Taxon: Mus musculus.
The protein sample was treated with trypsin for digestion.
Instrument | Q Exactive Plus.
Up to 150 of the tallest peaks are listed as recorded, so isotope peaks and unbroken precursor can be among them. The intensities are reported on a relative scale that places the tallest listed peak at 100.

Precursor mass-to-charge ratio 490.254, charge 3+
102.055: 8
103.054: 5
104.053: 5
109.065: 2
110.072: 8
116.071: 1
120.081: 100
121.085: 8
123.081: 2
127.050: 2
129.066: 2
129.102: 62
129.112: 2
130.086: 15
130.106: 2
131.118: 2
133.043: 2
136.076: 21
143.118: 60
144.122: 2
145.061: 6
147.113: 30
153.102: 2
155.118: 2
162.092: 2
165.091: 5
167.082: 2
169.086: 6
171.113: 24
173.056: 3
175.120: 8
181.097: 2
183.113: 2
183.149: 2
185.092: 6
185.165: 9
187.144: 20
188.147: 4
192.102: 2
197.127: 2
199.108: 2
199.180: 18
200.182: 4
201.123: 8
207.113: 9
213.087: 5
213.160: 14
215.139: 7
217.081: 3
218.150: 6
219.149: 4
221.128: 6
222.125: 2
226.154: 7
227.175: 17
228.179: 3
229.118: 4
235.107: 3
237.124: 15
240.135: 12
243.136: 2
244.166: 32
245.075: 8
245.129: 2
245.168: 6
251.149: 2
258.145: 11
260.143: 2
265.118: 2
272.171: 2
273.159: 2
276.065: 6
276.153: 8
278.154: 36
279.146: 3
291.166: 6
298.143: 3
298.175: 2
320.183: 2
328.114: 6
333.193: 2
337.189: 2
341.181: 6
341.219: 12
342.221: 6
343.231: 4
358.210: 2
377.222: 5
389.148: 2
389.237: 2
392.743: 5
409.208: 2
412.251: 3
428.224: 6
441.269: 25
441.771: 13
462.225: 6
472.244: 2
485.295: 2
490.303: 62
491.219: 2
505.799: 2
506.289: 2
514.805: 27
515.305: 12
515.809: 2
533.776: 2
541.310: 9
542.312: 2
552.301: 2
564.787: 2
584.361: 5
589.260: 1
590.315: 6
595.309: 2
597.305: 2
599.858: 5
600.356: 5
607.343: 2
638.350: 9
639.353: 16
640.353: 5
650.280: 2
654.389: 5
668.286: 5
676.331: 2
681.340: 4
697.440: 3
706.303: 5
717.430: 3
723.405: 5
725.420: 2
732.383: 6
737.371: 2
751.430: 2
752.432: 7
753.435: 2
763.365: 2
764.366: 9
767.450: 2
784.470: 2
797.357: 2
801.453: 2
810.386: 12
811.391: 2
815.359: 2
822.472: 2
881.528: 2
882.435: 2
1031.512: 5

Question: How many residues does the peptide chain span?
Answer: The peptide has 13 residues.

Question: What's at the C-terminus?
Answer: Lysine (K).

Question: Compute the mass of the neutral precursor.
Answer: The neutral mass is 1467.740 Da, from (m/z − 1.00728) × 3.

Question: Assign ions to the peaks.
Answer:
immonium H	110.072
immonium F	120.081
immonium F isotope	121.085
y1-H2O	129.102
y1-NH3	130.086
y1-H2O isotope	130.106
y1	147.113
b3-H2O++	162.092
b2-H2O	222.125
b2	240.135
y3-H2O	273.159
y3	291.166
int(PDD)	328.114
b3	341.181
y4	428.224
y5	541.310
y5 isotope	542.312
y10++	564.787
b6-H2O	650.280
y6	654.389
b6	668.286
y7	801.453
b7	815.359
y9	1031.512

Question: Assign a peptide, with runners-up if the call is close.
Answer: (pyro)-QKTPDDFLLHGSK
Assignment confidence: near certain
Could also be: none

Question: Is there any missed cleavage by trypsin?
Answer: 1 missed: after K2.

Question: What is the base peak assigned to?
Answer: The peak at m/z 120.081 is the ion immonium F, which here means the immonium ion of phenylalanine.